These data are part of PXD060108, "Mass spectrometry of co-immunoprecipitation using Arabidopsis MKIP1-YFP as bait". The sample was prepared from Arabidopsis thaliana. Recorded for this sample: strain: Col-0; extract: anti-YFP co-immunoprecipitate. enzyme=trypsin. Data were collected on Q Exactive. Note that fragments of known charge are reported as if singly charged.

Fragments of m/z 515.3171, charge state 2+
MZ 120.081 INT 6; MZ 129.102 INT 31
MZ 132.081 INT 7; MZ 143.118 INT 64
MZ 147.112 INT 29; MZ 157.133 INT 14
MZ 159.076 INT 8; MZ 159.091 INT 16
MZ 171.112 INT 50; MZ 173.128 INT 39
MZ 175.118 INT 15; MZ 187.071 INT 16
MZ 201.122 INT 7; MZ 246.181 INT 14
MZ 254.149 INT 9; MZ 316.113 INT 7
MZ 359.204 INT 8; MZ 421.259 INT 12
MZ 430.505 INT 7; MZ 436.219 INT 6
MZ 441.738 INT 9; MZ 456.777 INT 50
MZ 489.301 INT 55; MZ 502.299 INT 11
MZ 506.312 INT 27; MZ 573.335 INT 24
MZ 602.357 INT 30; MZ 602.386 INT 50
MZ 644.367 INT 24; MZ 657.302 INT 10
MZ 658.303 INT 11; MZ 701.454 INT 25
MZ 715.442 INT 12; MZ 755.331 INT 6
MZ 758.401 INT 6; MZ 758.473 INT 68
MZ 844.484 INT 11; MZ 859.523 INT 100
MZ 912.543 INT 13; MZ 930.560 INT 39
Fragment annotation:
129.10 → y1-H2O
143.12 → a2
147.11 → y1
159.08 → int TG
171.11 → b2
173.13 → int LS-CO
201.12 → int LS
246.18 → y2
254.15 → b3-H2O
421.26 → y9-H2O^2
456.78 → y10-H2O^2
489.30 → y5
506.31 → precursor-H2O^2
602.39 → y6
701.45 → y7
758.47 → y8
859.52 → y9
912.54 → y10-H2O
930.56 → y10
Leading candidate: VATGVLSGVVK
Reliability: firm, 99%
Other possibilities: none
Mods: none
Calculated mass: 1028.6230 Da
Precursor mass error: -3.2 ppm
Explained intensity: 73%
Cleavages seen: 8 of 10
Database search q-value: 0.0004
Neutral mass: 1028.620 Da
Stretches of unproven order: S7-V9